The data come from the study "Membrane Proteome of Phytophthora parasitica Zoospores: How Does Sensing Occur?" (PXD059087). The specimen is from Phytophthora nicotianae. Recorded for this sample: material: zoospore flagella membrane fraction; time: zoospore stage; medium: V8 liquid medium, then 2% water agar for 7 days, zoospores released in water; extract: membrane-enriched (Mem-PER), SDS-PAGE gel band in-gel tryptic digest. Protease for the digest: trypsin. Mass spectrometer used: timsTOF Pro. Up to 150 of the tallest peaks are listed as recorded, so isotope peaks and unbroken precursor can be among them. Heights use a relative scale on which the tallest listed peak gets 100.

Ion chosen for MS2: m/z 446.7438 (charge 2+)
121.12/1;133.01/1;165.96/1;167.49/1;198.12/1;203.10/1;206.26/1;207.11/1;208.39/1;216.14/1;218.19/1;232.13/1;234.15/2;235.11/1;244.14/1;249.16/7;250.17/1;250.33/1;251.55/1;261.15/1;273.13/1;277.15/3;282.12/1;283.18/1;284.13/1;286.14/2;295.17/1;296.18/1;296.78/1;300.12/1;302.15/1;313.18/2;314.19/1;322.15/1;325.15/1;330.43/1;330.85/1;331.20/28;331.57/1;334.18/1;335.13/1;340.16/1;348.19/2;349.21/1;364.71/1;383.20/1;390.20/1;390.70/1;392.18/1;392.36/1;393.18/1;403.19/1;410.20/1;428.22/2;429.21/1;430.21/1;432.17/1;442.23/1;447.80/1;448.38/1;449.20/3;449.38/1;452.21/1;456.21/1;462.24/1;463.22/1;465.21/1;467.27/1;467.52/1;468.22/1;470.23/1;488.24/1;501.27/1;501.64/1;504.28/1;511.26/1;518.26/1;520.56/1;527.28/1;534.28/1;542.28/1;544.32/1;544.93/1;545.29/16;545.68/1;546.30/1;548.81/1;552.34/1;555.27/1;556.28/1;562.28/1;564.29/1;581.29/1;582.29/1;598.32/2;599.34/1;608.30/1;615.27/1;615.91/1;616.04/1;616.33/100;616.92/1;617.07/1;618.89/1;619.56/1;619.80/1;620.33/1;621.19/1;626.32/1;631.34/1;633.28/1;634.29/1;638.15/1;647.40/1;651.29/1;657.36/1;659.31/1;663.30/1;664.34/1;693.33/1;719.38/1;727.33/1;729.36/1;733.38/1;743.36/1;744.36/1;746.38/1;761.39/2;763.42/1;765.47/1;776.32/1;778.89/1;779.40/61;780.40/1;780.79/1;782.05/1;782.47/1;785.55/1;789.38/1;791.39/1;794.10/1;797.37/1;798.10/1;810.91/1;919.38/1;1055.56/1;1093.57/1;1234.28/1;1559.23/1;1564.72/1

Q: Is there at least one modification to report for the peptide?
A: Nope.

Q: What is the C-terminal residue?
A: K = lysine.

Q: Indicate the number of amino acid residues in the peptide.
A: The peptide is 8 residues long.

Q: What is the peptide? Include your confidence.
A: LYAVDPSK
Estimated confidence: 0.99
Next best: none close

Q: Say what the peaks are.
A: 216.14 is y2-H2O, 234.15 is y2, 249.16 is a2, 250.17 is a2+i, 277.15 is b2, 286.14 is internal AVD, 300.12 is internal DPS, 313.18 is y3-H2O, 331.20 is y3, 348.19 is b3, 383.20 is internal AVDP, 390.20 is y7(2+), 428.22 is y4-H2O, 449.20 is internal YAVD, 527.28 is y5-H2O, 545.29 is y5, 546.30 is y5+i, 598.32 is y6-H2O, 616.33 is y6, 746.38 is b7, 761.39 is y7-H2O, 779.40 is y7, 780.40 is y7+i

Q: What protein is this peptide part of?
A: Ig-like domain-containing protein (L916_09801, W2IX48), residues 90 to 97 (shared; other genes: 12).

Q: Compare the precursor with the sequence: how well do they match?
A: The theoretical m/z is 446.7424, which gives an error of +3.2 ppm.

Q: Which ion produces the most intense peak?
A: The signal at m/z 616.33 is annotated y6: the last 6 residues (AVDPSK), charge 1+.

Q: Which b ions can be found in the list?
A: b2, b3 and b7.